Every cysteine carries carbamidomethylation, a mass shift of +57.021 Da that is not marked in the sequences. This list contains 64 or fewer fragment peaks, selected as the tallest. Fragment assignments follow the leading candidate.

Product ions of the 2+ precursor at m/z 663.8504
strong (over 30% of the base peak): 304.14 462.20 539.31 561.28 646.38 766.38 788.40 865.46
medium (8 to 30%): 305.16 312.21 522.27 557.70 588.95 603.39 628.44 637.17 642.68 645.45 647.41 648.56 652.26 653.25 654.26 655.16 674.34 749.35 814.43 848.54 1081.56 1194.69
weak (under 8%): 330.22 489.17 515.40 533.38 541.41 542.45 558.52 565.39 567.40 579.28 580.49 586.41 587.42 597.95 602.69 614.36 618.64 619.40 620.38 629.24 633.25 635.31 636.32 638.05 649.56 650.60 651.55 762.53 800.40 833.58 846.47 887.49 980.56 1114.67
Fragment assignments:
  462.20 y4
  561.28 y5 +V
  674.34 y6 +L
  788.40 y7 +N
  887.49 y8 +V
  539.31 b5
  653.25 b6 +N
  766.38 b7 +L
  865.46 b8 +V
  980.56 b9 +D
  1081.56 b10 +T
  1194.69 b11 +L
  330.22 y3-NH3
  522.27 b5-NH3
  635.31 b6-H2O
  636.32 b6-NH3
  749.35 b7-NH3
  655.16 precursor-H2O++
Best match: LNPDVNLVDTLN - 99%
PTMs: none; Molecular formula: C57H95N15O21; Calculated monoisotopic mass: 1325.6827 Da; Error: +2.7 ppm; Bond coverage: 8 of 11; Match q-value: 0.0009; From protein: Cell surface glycolipoprotein MPT83 (mpt83, P9WNF3); Taxon: Mycobacterium tuberculosis; Measured neutral mass: 1325.686 Da; Termini: one end was not made by the enzyme

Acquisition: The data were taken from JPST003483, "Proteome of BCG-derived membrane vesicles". Material from Mycobacterium tuberculosis variant bovis BCG was analysed. Proteolysis was carried out with trypsin. The peptides were measured on LTQ Orbitrap Velos Pro. Low-resolution MS/MS; allow 0.5 m/z on fragment masses.